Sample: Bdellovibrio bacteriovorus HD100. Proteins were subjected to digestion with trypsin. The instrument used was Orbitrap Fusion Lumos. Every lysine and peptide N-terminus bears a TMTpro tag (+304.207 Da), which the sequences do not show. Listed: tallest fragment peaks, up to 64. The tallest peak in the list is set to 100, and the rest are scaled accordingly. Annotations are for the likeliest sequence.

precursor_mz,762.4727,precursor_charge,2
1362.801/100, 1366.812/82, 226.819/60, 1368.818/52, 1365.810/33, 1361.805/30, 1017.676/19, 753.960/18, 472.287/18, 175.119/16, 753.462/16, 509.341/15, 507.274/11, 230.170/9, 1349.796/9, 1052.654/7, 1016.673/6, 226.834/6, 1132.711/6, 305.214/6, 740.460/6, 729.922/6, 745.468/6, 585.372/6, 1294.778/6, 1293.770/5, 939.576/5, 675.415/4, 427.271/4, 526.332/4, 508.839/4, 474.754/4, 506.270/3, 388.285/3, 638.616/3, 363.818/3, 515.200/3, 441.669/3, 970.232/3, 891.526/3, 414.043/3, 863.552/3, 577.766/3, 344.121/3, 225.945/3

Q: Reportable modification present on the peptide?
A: No, nothing to report.

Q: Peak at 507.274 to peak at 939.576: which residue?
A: The observed gap, 432.302, agrees with the residue mass of lysine (K) with a TMTpro tag, 432.302.

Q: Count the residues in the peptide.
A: The peptide has 8 residues.

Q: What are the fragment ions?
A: {"y1": 175.119, "intact tag": 305.214, "y4": 472.287, "b2": 507.274, "y6++": 509.341, "y5": 585.372, "b7++": 675.415, "precursor-H2O++": 753.462, "precursor-NH3++": 753.960, "b3": 939.576, "y6": 1017.676, "b4": 1052.654}

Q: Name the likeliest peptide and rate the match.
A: SDKIPTVR
Assignment confidence: 0.99

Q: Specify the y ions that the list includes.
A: y1, y4, y5 and y6.

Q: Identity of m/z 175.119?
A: That's y1 at m/z 175.119, in other words the last residue (R), charge 1+.

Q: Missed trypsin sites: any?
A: 1 in total, after K3.